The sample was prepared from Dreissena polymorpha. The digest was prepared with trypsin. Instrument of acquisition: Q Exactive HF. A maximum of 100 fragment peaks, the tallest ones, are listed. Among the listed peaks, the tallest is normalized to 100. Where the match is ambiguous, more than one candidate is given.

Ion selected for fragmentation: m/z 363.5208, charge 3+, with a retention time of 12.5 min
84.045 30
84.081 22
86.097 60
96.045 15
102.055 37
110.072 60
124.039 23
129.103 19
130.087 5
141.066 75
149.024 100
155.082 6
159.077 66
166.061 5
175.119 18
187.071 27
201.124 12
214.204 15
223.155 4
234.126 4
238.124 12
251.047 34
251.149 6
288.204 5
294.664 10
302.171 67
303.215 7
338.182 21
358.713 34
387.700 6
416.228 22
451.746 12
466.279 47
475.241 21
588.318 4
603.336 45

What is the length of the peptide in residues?
Its length is 9 residues.

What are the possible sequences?
GEADIHYRK [99%]

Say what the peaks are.
m/z 303.215: y2
m/z 466.279: y3
m/z 603.336: y4
m/z 302.171: y4++
m/z 358.713: y5++
m/z 416.228: y6++
m/z 451.746: y7++
m/z 187.071: b2
m/z 129.103: y1-H2O
m/z 130.087: y1-NH3
m/z 159.077: a2
m/z 223.155: internal IH-CO
m/z 251.149: internal IH
m/z 84.045: imm. E-H2O
m/z 84.081: imm. K-NH3
m/z 86.097: imm. L/I
m/z 102.055: imm. E
m/z 110.072: imm. H

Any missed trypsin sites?
Cleavage did not occur after R8; the total is 1.

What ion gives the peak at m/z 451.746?
The annotation at m/z 451.746 is y7++, which stands for the last 7 residues (ADIHYRK), charge 2+.